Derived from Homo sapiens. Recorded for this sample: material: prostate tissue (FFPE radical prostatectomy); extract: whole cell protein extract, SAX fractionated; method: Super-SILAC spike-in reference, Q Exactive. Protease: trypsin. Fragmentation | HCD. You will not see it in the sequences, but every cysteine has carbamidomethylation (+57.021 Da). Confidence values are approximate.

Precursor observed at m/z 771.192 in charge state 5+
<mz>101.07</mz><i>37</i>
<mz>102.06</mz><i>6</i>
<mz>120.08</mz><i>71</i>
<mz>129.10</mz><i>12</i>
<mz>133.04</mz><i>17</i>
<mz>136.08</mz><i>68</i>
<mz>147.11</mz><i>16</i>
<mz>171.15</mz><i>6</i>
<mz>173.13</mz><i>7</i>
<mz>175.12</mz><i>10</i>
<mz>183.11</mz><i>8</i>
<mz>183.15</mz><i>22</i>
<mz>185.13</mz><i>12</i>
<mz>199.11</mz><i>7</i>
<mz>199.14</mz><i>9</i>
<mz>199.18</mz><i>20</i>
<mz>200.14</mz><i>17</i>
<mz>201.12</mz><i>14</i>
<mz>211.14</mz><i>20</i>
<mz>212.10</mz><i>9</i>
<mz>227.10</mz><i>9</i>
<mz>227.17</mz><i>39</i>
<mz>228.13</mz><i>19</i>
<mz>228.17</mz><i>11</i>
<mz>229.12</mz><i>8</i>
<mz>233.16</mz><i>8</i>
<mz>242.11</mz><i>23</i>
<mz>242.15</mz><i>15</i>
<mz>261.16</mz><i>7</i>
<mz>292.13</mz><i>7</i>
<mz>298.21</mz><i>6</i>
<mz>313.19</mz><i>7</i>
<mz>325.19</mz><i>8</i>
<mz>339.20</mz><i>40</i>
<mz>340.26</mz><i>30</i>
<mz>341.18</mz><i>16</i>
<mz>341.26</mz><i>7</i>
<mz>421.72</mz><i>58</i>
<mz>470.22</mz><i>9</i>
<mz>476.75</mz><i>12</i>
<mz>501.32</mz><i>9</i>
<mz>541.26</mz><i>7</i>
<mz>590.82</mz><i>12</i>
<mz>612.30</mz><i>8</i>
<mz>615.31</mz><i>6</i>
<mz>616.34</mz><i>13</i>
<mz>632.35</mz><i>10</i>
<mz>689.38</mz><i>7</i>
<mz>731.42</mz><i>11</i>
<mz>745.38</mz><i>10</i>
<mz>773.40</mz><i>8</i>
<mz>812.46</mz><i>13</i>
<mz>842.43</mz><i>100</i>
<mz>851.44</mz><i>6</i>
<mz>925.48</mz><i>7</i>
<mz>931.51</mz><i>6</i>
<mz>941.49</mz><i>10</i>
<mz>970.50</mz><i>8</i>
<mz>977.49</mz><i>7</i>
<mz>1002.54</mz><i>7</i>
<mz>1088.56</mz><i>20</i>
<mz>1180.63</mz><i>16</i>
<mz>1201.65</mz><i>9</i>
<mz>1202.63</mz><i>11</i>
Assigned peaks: y1+ at 175.12 | y4+ at 501.32 | y5+ at 616.34 | y6+ at 745.38 | y7+ at 842.43 | y7++ at 421.72 | y8+ at 970.50 | y10+ at 1180.63 | y10++ at 590.82 | b2+ at 228.13 | b14++ at 851.44 | y8-H2O++ at 476.75 | b5-NH3+ at 615.31 | b12-NH3++ at 689.38 | a1+ at 101.07 | a2+ at 200.14 | int. PL-CO at 183.15 | int. PE-CO at 199.11 | int. PL at 211.14 | int. NP at 212.10 | int. PE at 227.10 | int. VK at 228.17 | int. FL-CO at 233.16 | int. QI at 242.15 | int. FL at 261.16 | int. YQ at 292.13 | int. PLN at 325.19 | int. PLQ at 339.20 | imm E at 102.06 | imm F at 120.08 | imm C(cam) at 133.04 | imm Y at 136.08
Top candidate: QVYQIVKPLNPNFCFLQCTSAYPLQPEDVNLR
Reliability: good
Other possibilities: none close
Calculated mass: 3850.9175 Da
Matched intensity: 63%
Bond coverage: 9 of 31
Protein: N-acetylneuraminate-9-phosphate synthase (NANS, Q9NR45)
Position in protein: 167-198
Taxon: Homo sapiens
Order taken from the database: Q1-V2, Y3-C14, F15-Y22, P23-L24, V29-L31